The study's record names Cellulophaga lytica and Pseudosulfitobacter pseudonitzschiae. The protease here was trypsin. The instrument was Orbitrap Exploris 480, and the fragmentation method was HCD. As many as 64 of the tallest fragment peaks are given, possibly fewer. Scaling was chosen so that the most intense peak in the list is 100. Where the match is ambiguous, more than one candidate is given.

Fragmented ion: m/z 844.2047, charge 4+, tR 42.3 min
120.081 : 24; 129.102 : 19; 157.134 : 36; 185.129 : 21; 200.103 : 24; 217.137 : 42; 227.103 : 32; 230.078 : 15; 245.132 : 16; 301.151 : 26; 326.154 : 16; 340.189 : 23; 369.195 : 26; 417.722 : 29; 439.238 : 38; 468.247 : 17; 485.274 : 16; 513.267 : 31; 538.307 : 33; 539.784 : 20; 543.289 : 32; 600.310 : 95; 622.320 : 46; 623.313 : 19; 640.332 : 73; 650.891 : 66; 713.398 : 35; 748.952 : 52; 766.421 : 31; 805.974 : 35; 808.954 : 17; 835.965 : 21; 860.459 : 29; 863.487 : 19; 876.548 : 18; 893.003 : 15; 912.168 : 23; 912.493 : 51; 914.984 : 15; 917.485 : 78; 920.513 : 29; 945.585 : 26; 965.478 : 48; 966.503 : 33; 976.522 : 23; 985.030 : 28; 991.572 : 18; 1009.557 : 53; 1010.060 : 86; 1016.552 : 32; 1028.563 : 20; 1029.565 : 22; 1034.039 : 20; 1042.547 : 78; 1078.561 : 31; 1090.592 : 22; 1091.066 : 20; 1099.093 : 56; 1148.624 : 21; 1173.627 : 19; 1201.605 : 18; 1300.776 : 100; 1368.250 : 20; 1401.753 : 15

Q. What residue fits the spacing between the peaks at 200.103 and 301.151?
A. With a residue mass of 101.048, threonine (T) matches the gap of 101.048.

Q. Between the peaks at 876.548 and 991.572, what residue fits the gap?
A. The residue mass of aspartate (D) is 115.027, which matches the gap of 115.024.

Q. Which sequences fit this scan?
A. QATPEIPPMLVLDENDNPVPLVDLQGKFRK
How sure: high

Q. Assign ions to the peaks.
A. 120.081: imm. F, 129.102: y1-H2O, 200.103: b2, 217.137: int. ML-CO, 227.103: int. PE, 230.078: int. ND, 245.132: int. ML, 301.151: b3, 326.154: int. PPM, 340.189: int. PEI, 439.238: int. IPPM, 538.307: int. PPMLV, 622.320: b6-H2O, 640.332: b6, 650.891: y11 2+, 748.952: y13 2+, 805.974: y14 2+, 863.487: y15 2+, 876.548: y7, 912.168: y24 3+, 920.513: y16 2+, 965.478: b9, 976.522: y17-NH3 2+, 985.030: y17 2+, 991.572: y8, 1034.039: y18-NH3 2+, 1042.547: y18 2+, 1078.561: b10, 1099.093: y19 2+, 1148.624: y20 2+, 1300.776: y11

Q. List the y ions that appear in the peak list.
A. y7, y8, y11, y13, y14, y15, y16, y17, y18, y19, y20 and y24.

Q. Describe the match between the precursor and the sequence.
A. Against the calculated m/z of 844.2011, the error is +4.3 ppm.

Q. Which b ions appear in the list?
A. b2, b3, b6, b9 and b10.

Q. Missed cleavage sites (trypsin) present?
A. It contains 2, located after K27 and R29.